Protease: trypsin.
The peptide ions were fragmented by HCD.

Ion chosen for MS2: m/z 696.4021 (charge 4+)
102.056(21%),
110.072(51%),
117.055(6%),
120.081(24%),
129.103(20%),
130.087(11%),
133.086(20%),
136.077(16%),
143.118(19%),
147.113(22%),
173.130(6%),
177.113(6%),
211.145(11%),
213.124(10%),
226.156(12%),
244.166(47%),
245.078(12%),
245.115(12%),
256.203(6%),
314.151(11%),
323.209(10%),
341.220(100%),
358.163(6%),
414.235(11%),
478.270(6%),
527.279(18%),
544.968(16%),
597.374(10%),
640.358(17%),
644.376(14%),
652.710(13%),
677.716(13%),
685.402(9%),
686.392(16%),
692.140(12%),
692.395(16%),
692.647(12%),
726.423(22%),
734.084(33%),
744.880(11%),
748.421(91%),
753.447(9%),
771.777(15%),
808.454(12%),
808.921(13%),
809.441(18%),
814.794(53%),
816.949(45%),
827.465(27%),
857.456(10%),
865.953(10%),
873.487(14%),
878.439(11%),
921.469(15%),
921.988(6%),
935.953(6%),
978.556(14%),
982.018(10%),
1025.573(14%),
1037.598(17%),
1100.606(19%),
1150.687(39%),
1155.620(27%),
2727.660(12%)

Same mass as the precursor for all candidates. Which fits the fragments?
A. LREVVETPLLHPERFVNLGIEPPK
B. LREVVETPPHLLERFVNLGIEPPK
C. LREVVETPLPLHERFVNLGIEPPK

A

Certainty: firm
Fragment ions: 341.220 (y3) | 748.421 (y13++) | 814.794 (b21+++) | 110.072 (immonium H) | 244.166 (y2) | 816.949 (y14++) | 1150.687 (b10) | 734.084 (b19+++) | 827.465 (b7) | 120.081 (immonium F) | 147.113 (y1) | 726.423 (b6) | 102.056 (immonium E) | 129.103 (y1-H2O) | 1037.598 (b9) | 686.392 (y18+++) | 544.968 (y14+++) | 692.395 (precursor-NH3++++ isotope) | 771.777 (b20+++) | 644.376 (b11++) | 978.556 (y17++) | 873.487 (y15++) | 652.710 (y17+++) | 692.647 (precursor-NH3++++ 2nd isotope) | 226.156 (y2-H2O) | 692.140 (precursor-NH3++++) | 211.145 (internal-PL) | 130.087 (y1-NH3) | 414.235 (b7++) | 597.374 (b5) | 323.209 (y3-H2O) | 753.447 (y7)